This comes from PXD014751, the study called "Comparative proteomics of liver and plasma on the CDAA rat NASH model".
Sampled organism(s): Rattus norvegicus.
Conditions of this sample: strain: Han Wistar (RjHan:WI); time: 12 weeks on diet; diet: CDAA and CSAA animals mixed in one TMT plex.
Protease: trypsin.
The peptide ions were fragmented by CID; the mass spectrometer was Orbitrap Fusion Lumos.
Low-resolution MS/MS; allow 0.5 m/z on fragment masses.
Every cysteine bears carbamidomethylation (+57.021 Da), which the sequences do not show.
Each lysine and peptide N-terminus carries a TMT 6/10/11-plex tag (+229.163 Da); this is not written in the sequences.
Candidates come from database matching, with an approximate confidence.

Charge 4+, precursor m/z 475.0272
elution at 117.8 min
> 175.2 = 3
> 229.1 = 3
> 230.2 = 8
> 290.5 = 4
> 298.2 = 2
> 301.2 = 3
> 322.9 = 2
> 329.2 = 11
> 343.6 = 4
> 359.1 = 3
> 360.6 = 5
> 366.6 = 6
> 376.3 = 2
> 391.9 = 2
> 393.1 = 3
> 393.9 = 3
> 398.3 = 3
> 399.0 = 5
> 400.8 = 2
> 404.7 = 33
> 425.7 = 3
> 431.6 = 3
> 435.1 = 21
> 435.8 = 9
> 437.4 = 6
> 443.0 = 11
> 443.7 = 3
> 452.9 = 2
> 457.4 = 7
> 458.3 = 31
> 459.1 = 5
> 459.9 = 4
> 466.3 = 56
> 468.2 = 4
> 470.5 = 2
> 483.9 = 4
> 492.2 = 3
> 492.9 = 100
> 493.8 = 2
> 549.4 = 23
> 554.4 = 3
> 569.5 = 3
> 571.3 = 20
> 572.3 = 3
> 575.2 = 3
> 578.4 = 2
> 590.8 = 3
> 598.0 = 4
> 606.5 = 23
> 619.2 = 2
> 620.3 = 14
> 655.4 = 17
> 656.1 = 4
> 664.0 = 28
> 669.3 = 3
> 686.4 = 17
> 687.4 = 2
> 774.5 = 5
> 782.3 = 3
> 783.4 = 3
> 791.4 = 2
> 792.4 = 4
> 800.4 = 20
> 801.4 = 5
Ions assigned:
y1 +R	175.2
y5++	435.8
y6++ +D	492.9
y6+++	329.2
y8++ +NL	606.5
y8+++	404.7
y9++ +D	664.0
y9+++	443.0
b1 +E	359.1
b2 +V	458.3
b3 +L	571.3
b4 +D	686.4
b5 +N	800.4
y7++ or b8-H2O++	549.4
y9-NH3++ or y9-H2O++	655.4
b2 isotope	459.1
b3 isotope	572.3
b4 isotope	687.4
b5 isotope	801.4
Leading candidate: EVLDNLDSHLKR
How sure: 0.99
PTMs: only the fixed ones
Intensity explained: 61%
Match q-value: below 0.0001
Precursor neutral mass: 1896.080 Da
Stretches of unproven order: S8-K11